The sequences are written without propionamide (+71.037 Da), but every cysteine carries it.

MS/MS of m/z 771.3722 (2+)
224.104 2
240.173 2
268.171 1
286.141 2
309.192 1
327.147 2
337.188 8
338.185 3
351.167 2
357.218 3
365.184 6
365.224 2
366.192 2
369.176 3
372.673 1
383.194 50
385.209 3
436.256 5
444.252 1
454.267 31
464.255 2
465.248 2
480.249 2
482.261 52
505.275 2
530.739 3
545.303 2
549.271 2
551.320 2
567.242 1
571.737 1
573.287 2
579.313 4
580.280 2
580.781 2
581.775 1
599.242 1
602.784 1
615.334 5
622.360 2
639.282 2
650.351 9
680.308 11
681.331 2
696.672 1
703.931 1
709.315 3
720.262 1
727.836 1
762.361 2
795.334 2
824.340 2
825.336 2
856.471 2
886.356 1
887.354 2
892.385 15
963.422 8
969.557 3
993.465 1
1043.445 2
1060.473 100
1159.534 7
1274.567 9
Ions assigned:
- y5, 549.271
- y6 +M, 680.308
- y7 +D, 795.334
- y8 +P, 892.385
- y9 +A, 963.422
- y10 +P, 1060.473
- y10++, 530.739
- y11 +V, 1159.534
- y11++, 580.280
- y12 +D, 1274.567
- b3 +PGI, 268.171
- b4 +D, 383.194
- b5 +V, 482.261
- b6 +P, 579.313
- b7 +A, 650.351
- b10 +PDM, 993.465
- y10-NH3, 1043.445
- b4-H2O, 365.184
- b5-H2O, 464.255
- a3, 240.173
- a5, 454.267
- a6, 551.320
- a7, 622.360
- parent-H2O++, 762.361
- int(GID), 286.141
- int(GIDV), 385.209
- y11++ isotope, 580.781
Matches: {"PGIDVPAPDMSTGER": "99%"}
Mods: none
Elemental formula: C64H104N18O24S
Share of listed intensity explained: 81%
Cleavages seen: 8 of 14
Organism: Homo sapiens
Precursor neutral mass: 1540.730 Da
Residues whose order the peaks leave open: P1-I3, S11-R15

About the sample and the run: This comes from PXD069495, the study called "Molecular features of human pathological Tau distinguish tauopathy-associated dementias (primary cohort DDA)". In terms of species, the sample is from Homo sapiens. Conditions of this sample: material: cerebral cortex; clinical group: Alzheimer disease; extract: sarkosyl-insoluble fraction. The protein sample was treated with trypsin for digestion. MS/MS acquired on timsTOF Pro.